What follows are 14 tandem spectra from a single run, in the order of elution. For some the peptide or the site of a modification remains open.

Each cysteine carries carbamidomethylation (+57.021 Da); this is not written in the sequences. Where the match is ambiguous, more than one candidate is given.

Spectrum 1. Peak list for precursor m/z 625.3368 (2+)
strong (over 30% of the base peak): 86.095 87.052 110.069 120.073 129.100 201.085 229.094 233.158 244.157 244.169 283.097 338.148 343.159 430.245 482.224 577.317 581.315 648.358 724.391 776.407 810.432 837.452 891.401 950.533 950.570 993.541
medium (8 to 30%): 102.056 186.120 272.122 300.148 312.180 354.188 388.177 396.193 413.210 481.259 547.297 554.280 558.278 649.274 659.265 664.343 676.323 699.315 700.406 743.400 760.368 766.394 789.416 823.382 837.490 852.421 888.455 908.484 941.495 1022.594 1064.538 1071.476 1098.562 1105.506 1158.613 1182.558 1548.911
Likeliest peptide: no reliable match

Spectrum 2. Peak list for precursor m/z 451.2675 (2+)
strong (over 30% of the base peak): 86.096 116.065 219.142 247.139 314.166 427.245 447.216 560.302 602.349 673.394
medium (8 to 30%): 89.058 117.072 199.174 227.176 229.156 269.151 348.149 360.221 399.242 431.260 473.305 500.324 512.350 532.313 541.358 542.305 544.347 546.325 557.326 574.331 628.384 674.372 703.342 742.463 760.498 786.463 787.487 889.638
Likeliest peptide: FVLLEALP
Estimated confidence: 90%
Alternative assignments: none in contention
PTMs: none
Matched intensity: 39%
Bond coverage: 6 of 7
Interpreted peaks: immonium L/I (86.096); a2 (219.142); y2 (229.156); b2 (247.139); LEA internal (314.166); b3 (360.221); b4 (473.305); y5 (542.305); b5 (602.349); b6 (673.394); b7 (786.463)

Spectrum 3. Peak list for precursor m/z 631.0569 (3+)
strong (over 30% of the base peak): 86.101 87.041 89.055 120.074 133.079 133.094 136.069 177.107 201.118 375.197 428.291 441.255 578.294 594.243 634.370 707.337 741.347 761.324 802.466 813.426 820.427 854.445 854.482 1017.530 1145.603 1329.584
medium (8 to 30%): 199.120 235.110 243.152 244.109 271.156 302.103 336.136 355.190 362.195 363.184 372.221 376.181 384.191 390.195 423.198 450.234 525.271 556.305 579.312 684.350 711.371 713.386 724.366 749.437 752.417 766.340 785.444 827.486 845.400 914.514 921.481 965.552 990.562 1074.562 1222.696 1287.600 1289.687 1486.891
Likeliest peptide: not identified

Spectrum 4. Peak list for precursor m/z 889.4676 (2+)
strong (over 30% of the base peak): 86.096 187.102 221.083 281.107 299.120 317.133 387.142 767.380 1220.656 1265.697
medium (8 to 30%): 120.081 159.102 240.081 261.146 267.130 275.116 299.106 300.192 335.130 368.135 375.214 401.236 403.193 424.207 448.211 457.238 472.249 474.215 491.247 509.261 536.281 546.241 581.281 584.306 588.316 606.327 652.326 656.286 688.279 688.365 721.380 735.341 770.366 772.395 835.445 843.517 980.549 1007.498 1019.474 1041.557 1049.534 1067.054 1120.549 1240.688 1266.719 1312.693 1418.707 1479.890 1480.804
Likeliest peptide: unassigned

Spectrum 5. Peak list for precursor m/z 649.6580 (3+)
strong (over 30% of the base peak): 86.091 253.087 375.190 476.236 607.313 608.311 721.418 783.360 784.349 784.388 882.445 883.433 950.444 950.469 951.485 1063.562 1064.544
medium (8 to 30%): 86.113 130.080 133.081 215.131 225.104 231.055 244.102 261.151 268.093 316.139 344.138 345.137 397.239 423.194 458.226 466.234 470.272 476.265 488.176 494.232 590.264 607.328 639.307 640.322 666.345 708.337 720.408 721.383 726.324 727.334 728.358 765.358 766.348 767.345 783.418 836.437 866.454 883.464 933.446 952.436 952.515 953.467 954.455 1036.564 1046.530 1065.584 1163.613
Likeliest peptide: not identified

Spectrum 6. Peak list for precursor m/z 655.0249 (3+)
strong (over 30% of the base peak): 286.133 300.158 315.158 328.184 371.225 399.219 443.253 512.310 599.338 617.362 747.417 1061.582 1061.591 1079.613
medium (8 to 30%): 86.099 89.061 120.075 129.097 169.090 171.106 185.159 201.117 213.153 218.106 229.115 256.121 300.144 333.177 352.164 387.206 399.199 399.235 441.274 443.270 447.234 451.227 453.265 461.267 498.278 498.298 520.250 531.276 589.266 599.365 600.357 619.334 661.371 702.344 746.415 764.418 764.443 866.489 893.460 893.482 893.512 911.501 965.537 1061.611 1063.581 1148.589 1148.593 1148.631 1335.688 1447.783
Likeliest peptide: no peptide assigned

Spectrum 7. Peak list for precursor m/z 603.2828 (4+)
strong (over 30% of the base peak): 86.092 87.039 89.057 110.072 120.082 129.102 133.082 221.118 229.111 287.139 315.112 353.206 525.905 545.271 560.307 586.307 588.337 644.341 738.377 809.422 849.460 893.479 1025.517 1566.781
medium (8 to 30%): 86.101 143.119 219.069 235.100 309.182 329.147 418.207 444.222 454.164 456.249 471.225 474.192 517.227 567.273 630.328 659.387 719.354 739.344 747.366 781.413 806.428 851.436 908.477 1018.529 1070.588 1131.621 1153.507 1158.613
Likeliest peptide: unknown

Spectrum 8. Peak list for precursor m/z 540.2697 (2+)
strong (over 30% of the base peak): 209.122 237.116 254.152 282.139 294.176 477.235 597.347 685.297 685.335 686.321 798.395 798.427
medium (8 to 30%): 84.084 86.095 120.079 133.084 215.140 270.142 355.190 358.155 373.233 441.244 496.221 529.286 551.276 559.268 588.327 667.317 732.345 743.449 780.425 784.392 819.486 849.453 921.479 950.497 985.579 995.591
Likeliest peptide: none found

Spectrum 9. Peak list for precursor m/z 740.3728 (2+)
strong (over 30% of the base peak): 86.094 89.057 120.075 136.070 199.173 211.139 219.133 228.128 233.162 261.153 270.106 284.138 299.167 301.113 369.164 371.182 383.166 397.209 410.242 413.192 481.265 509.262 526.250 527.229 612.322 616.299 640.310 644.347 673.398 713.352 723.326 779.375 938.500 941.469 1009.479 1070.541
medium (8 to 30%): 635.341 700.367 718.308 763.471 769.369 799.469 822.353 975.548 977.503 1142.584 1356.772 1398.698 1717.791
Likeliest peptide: unidentified

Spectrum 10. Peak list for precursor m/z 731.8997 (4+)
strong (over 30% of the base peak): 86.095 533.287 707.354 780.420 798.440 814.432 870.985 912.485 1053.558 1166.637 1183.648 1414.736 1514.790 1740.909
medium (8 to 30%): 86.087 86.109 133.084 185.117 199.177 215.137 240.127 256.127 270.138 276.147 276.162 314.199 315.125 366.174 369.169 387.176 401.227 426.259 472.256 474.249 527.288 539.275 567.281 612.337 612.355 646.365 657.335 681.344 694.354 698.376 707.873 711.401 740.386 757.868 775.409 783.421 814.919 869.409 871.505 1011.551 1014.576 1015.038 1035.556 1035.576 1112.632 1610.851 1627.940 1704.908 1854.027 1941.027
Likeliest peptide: no reliable match

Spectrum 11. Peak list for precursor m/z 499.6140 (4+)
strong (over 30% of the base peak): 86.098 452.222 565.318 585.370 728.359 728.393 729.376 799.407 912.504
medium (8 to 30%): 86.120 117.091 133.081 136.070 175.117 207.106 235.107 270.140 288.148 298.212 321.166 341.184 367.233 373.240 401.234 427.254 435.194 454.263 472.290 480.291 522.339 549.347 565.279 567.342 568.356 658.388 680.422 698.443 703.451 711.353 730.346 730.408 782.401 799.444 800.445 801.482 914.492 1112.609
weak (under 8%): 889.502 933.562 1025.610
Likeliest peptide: no peptide assigned
Several fragments fit a peptide of similar m/z: ALLSSLIAYLNYR, charge 3, m/z 499.61; its peaks: b3 (298.212); y3 (452.222); b7 (698.443); y6 (799.407); y9 (1112.609)

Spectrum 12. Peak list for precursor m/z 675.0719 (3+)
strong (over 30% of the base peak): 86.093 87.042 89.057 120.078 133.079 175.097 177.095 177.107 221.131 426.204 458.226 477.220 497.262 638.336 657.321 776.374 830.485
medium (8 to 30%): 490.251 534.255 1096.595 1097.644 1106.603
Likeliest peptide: no reliable match

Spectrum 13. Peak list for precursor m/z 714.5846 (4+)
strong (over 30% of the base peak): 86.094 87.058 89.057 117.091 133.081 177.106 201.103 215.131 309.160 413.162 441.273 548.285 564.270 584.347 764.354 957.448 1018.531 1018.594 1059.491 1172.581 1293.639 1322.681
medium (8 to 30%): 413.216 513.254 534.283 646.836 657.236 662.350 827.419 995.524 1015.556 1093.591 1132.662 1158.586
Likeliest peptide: unknown

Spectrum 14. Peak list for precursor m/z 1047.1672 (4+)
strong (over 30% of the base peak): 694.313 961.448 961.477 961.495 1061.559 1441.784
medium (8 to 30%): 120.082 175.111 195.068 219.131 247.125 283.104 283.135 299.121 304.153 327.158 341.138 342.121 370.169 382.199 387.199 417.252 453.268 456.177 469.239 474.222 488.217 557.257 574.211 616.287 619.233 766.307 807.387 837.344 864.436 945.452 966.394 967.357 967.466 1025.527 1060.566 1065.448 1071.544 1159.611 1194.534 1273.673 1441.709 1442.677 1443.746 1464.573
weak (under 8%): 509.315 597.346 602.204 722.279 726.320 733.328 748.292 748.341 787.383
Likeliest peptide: no reliable match

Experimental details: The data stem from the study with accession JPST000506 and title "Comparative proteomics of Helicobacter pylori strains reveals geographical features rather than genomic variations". Conditions of this sample: organism: Helicobacter pylori. Proteins were subjected to digestion with trypsin.